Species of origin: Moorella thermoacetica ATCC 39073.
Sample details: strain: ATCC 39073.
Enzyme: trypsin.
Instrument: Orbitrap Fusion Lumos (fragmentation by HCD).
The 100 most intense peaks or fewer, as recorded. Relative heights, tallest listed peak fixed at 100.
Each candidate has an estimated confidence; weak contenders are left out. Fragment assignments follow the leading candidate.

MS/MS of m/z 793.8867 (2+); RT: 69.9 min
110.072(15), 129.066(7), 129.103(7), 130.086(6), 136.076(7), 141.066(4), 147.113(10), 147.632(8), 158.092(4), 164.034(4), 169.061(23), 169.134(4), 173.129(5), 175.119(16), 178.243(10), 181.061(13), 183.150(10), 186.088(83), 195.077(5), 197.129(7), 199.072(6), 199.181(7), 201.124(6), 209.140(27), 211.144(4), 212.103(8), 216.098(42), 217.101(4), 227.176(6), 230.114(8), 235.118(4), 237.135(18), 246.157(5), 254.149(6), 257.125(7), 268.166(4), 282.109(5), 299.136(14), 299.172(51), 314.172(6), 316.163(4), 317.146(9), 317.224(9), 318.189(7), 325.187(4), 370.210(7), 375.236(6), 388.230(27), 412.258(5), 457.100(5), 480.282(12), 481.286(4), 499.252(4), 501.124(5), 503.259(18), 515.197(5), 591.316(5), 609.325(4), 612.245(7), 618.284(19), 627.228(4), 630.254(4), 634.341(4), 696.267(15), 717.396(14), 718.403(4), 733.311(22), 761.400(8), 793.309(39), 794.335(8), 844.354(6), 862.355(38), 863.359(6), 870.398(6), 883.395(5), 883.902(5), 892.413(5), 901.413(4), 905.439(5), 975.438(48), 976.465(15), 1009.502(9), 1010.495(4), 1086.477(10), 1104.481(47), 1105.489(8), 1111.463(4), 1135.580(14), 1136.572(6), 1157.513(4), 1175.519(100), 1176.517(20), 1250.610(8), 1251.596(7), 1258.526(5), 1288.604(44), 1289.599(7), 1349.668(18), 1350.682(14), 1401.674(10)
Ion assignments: 175.119 y1 +R, 246.157 y2 +A, 388.230 y4 +AA, 503.259 y5 +D, 618.284 y6 +D, 733.311 y7 +D, 862.355 y8 +E, 975.438 y9 +L, 1104.481 y10 +E, 1175.519 y11 +A, 1288.604 y12 +I, 186.088 b2 +GQ, 299.172 b3 +I, 412.258 b4 +I, 1086.477 y10-18, 1157.513 y11-18, 169.061 b2-17, 158.092 a2, 199.181 internal-II-28, 227.176 internal-II, 314.172 internal-IAE, 863.359 y8 M+1, 1105.489 y10 M+1, 1176.517 y11 M+1, 1289.599 y12 M+1
First choice: GQIIAELEDDDAAAR
Certainty: high, 99%
Next best: none found
Calculated monoisotopic mass: 1585.7584 Da
Mass error: +0.3 ppm
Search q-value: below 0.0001
Residues the ladder does not order: G1-Q2